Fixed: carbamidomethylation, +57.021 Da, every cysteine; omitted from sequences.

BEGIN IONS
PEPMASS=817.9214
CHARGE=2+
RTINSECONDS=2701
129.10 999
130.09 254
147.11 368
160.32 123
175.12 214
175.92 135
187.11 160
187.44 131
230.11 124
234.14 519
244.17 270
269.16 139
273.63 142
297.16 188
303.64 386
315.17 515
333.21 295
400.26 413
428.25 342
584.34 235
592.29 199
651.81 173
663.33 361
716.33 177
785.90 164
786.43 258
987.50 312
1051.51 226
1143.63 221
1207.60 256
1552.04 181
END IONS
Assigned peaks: {"y1": 147.11, "y2": 234.14, "y3": 333.21, "y6": 592.29, "y7": 663.33, "y11": 1051.51, "y13": 1207.60, "b3": 315.17, "b4": 428.25, "b6": 584.34, "y1-H2O": 129.10, "y1-NH3": 130.09, "b3-H2O": 297.16, "a4": 400.26, "int(VS)": 187.11}
Leading candidate: KADIGVAM[Oxidation]GIAGSDVSK
Certainty: 99%
Other candidates: -
Mods: oxidation on M8
Precursor mass error: -3.8 ppm
Explained intensity: 63%
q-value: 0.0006
Measured neutral mass: 1633.828 Da
Order not fixed by the main ion series: K1-D3, G5-V6, A7-I10, G12-D14

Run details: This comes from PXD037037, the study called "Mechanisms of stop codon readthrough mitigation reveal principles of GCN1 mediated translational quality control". Organisms in this study: Caenorhabditis elegans and Homo sapiens. The protease here was trypsin. Fragmentation was carried out by HCD, with Q Exactive HF as the instrument.